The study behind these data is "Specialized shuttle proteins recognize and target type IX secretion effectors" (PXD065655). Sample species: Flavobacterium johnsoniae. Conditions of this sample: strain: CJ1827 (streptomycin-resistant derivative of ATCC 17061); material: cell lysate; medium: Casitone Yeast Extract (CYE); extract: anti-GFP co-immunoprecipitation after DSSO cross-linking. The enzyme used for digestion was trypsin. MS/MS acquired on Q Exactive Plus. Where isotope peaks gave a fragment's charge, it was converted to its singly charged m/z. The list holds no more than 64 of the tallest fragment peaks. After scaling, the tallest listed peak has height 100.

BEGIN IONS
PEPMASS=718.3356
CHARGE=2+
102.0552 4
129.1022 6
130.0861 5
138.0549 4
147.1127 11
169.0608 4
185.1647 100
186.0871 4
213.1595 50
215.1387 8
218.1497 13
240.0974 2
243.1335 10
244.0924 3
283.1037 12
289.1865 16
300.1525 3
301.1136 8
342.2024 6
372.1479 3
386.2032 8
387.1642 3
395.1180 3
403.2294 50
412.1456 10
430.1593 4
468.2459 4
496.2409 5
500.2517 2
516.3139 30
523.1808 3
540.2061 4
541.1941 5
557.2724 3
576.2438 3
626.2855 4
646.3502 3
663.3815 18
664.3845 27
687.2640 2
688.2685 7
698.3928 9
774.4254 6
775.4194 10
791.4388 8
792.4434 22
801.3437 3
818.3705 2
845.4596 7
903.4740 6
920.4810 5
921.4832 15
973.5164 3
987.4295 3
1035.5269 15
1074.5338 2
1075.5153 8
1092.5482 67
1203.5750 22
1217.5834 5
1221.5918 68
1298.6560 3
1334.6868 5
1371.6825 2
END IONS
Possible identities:
  AM[Oxidation]DEQFGPLGAQR (favoured, 70%)
  other (outside chance, 30%)
Assigned peaks: 698.3928 = y7, 845.4596 = y8, 973.5164 = y9, 1217.5834 = y11, 987.4295 = b9-H2O, 102.0552 = immonium E